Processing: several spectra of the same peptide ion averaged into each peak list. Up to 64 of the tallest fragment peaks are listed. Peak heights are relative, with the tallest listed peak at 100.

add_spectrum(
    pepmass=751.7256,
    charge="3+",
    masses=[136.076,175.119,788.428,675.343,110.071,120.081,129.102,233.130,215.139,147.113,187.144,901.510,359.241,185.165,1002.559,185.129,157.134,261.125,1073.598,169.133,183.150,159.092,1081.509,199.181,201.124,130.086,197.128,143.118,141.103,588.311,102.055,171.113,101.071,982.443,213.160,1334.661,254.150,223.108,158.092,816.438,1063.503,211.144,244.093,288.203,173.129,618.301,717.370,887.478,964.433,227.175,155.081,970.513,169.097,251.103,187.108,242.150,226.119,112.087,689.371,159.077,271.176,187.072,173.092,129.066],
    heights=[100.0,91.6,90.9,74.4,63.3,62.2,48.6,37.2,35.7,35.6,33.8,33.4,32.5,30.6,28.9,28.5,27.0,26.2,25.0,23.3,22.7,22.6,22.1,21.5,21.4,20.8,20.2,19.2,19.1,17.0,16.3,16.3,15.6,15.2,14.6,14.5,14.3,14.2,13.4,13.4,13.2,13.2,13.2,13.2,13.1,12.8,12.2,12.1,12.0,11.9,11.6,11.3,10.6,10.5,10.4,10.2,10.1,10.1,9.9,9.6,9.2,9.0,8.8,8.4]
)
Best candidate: YSNPPAHGASVVATILSNDALR
Conf.: 0.99
Elemental formula: C98H157N29O32 | Calculated monoisotopic mass: 2252.1549 Da | Explained intensity: 69% | Backbone bonds with an ion: 12 of 21 | Protein's organism: Escherichia coli
Fragment assignments: 175.12 -> y(1); 288.20 -> y(2); 359.24 -> y(3); 588.31 -> y(5); 675.34 -> y(6); 788.43 -> y(7); 901.51 -> y(8); 1002.56 -> y(9); 1073.60 -> y(10); 251.10 -> b(2); 982.44 -> b(10); 1081.51 -> b(11); 158.09 -> y(1)-17; 271.18 -> y(2)-17; 887.48 -> y(18)-18(2+); 964.43 -> b(10)-18; 1063.50 -> b(11)-18; 1334.66 -> b(14)-18; 223.11 -> a(2); 101.07 -> int(GA-28); 129.07 -> int(GA); 141.10 -> int(PA-28); 143.12 -> int(VA-28); 155.08 -> int(AT-18); 157.13 -> int(AL-28); 159.08 -> int(AS); 169.10 -> int(PA); 171.11 -> int(VA); 173.09 -> int(AT); 173.13 -> int(LS-28); 185.13 -> int(AL); 187.07 -> int(DA); 187.11 -> int(SV); 187.14 -> int(TI-28); 197.13 -> int(TI-18); 199.18 -> int(IL-28); 201.12 -> int(LS); 215.14 -> int(TI); 227.18 -> int(IL); 110.07 -> imm H; 112.09 -> imm R-17; 136.08 -> imm Y

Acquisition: Source species: Escherichia coli. Precursors were fragmented using HCD.